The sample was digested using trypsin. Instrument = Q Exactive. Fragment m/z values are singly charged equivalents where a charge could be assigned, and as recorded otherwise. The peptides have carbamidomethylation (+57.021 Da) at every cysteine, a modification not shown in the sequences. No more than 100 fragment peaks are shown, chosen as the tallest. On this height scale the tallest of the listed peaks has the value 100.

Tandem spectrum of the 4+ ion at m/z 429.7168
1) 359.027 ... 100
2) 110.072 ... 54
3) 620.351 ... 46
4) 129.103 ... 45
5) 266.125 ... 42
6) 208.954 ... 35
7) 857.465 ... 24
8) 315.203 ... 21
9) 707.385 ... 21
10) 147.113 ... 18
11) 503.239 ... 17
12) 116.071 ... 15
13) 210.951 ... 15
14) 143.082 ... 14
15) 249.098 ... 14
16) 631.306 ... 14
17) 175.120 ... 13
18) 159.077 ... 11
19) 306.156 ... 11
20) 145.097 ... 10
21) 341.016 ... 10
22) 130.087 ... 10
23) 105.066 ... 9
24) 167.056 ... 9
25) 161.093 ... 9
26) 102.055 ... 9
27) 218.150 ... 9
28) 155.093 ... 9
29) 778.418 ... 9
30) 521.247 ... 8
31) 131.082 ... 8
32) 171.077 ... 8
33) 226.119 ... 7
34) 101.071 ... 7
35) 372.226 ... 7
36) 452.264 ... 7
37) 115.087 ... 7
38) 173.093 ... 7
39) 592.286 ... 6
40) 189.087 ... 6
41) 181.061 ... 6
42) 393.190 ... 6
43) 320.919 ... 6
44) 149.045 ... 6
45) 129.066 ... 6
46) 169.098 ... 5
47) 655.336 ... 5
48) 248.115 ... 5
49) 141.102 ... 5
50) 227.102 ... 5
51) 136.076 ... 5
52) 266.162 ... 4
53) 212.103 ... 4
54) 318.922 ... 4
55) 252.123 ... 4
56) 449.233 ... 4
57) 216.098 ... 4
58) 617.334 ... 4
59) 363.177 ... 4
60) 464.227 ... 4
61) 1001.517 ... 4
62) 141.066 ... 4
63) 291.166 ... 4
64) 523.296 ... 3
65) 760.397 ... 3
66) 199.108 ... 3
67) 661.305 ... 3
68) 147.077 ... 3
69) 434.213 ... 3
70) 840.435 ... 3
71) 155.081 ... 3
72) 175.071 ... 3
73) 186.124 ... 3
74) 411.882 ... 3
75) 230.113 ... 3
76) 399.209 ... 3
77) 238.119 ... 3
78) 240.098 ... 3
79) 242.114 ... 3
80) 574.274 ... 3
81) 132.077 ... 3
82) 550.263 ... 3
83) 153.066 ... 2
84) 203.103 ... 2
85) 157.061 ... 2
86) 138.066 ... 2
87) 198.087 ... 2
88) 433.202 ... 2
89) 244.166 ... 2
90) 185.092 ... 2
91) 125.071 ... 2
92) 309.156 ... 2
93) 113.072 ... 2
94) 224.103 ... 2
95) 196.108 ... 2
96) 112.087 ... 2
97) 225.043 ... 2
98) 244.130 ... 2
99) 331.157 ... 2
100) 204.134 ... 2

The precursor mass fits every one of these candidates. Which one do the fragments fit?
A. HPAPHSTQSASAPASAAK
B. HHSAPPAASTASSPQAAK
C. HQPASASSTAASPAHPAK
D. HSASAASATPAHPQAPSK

Candidate C.

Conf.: 0.99
Peak identities: 110.072 [immonium H]; 620.351 [y6]; 129.103 [y1-H2O]; 266.125 [b2]; 315.203 [y3]; 707.385 [y7]; 147.113 [y1]; 503.239 [b5-H2O]; 249.098 [b2-NH3]; 306.156 [internal-PAH]; 130.087 [y1-NH3]; 218.150 [y2]; 778.418 [y8]; 521.247 [b5]; 226.119 [internal-TAA-H2O]; 101.071 [immonium Q]; 452.264 [y4]; 592.286 [b6]; 393.190 [internal-SPAH]; 248.115 [b2-H2O]; 212.103 [internal-ASA-H2O]; 252.123 [b5-H2O++]; 363.177 [b3]; 523.296 [y5]; 661.305 [b7-H2O]; 434.213 [b4]; 230.113 [internal-ASA]; 399.209 [y13+++]; 574.274 [b6-H2O]; 244.130 [internal-TAA]; 331.157 [b7-H2O++]